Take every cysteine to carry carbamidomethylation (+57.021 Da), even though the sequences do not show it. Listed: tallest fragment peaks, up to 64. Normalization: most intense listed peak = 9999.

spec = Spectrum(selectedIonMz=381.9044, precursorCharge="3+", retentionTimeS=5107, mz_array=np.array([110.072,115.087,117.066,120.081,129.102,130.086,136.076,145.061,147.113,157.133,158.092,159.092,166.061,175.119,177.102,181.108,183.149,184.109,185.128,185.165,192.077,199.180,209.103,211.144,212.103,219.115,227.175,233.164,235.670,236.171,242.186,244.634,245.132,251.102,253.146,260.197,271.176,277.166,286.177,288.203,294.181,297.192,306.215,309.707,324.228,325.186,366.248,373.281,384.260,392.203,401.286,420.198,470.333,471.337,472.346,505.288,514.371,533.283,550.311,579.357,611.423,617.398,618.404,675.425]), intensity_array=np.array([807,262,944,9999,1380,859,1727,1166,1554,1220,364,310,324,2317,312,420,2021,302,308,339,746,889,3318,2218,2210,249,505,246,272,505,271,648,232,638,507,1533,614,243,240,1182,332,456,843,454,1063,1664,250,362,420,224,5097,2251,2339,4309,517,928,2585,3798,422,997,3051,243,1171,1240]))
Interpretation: AHPNLPILIR
P(correct): 0.99
Mods: none | Chemical formula: C53H90N16O12 | Calculated monoisotopic mass: 1142.6924 Da | Share of listed intensity explained: 39% | Backbone bonds with an ion: 7 of 9 | Protein match: NADH dehydrogenase [ubiquinone] 1 alpha subcomplex subunit 2 (Ndufa2, Q9CQ75) | Species: Mus musculus | Order taken from the database: A1-H2, P3-N4
Peak assignments:
m/z 401.286: y3
m/z 533.283: b5
m/z 209.103: b2
m/z 611.423: y5
m/z 514.371: y4
m/z 175.119: y1
m/z 420.198: b4
m/z 325.186: int(PNL)
m/z 288.203: y2
m/z 324.228: int(LPI)
m/z 505.288: a5
m/z 306.215: y5++
m/z 110.072: imm(H)
m/z 271.176: y2-NH3
m/z 181.108: a2
m/z 384.260: y3-NH3
m/z 158.092: y1-NH3
m/z 392.203: a4

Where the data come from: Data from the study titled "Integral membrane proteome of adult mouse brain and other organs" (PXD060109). Sample from Mus musculus. The sample: genotype: wild type; material: spleen; extract: integral membrane fraction (carbonate-extracted); time: adult. The sample was digested using trypsin.